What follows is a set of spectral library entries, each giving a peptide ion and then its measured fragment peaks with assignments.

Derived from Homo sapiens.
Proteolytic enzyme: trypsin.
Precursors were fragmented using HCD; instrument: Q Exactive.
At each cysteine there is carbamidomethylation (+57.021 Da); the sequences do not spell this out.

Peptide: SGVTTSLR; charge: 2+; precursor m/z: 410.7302
60.045  0.104 a1
70.066  0.160
72.081  1.000 V immonium
74.061  0.129 T immonium
84.045  0.059
84.081  0.181
86.097  0.391 L/I immonium
104.053  0.031
110.072  0.279
117.066  0.056 a2
120.081  0.030
129.102  0.335
130.086  0.066
131.118  0.041
136.076  0.066
145.061  0.081 b2
147.113  0.076
157.133  0.031
159.113  0.058
173.129  0.047 VT-CO internal
175.119  0.176 y1
183.113  0.074 VT-H2O internal
185.165  0.088
199.108  0.037
201.123  0.055 VT internal
211.020  0.030
230.114  0.041
244.129  0.053 b3
258.146  0.036 GVT internal
282.182  0.043
310.180  0.053
358.208  0.047 y3-NH3
367.170  0.057
375.234  0.064 y3
476.283  0.182 y4
500.263  0.042
533.306  0.029
538.287  0.029
546.287  0.055
577.330  0.384 y5
Estimated confidence: 0.98